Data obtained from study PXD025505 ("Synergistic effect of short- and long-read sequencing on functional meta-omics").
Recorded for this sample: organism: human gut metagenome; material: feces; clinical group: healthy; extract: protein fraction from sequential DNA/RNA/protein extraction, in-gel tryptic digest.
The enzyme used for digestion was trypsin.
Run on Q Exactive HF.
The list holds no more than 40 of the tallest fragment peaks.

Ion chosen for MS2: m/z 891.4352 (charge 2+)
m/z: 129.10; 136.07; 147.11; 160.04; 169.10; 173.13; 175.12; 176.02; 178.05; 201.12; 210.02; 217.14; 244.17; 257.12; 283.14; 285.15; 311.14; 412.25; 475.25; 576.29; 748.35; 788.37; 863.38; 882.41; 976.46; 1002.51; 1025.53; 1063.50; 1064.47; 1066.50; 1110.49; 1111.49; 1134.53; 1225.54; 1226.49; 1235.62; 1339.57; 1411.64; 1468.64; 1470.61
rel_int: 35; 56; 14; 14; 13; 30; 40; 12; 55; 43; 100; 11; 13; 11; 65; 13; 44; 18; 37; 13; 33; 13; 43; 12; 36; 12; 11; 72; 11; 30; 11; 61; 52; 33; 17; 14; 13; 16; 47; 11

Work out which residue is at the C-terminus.
That is arginine (R).

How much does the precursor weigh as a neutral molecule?
1780.856 Da, i.e. (m/z − 1.00728) × 2.

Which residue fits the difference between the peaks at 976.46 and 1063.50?
Observed difference: 87.04. Matching residue: serine (S). Residue mass: 87.03.

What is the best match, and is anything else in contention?
SIIGGGYASLDATNASER [99%]

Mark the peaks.
136.07 -> immonium Y; 173.13 -> a2; 175.12 -> y1; 201.12 -> b2; 285.15 -> internal-IGGG; 748.35 -> y7; 863.38 -> y8; 976.46 -> y9; 1063.50 -> y10; 1134.53 -> y11; 1411.64 -> y14; 1468.64 -> y15

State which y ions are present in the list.
y1, y7, y8, y9, y10, y11, y14 and y15.

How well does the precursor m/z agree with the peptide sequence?
The theoretical m/z is 891.4369, which gives an error of -1.9 ppm.

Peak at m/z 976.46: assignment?
m/z 976.46 is assigned as y9, that is, the last 9 residues (LDATNASER), charge 1+.